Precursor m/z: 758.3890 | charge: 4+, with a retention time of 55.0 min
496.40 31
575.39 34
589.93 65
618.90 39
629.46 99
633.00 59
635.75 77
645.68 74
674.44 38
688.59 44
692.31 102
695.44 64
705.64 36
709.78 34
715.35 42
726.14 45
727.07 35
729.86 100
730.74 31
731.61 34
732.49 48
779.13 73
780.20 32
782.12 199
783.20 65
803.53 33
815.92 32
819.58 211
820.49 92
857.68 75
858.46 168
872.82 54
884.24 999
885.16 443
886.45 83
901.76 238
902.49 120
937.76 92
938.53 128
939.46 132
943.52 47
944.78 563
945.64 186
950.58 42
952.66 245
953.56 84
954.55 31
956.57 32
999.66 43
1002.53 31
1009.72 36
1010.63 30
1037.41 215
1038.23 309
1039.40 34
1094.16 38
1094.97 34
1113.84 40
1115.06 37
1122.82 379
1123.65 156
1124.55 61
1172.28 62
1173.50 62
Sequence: AKEMDLVGLGLHPLFSSRFEEEELQR (confidence 99%)
PTMs: none
Elemental formula: C134H212N36O42S
Mass error: -0.4 ppm
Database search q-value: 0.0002
Protein: ATP-dependent RNA helicase DDX54 (DDX54, Q8TDD1)
Residues: 534-559
Observed mass: 3029.527 Da
Residues whose order the peaks leave open: A1-K2, M4-D5, G10-L11, P13-E20, E22-R26
Assigned peaks:
y5+ 674.44
y6+ +E 803.53
y14++ 884.24
y15++ +H 952.66
y17++ +GL 1037.41
y17+++ 692.31
y18++ +L 1094.16
y19++ +G 1122.82
y20++ +V 1172.28
y20+++ 782.12
y21+++ +L 819.58
y23+++ +MD 901.76
y24+++ +E 944.78
b5+ 575.39
b9-H2O+ 939.46

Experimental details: Sample: Homo sapiens. Conditions of this sample: material: cancer cells. The proteins were cleaved with trypsin. These are CID spectra acquired on LTQ Orbitrap Velos. Expect fragment mass errors of up to 0.5 m/z.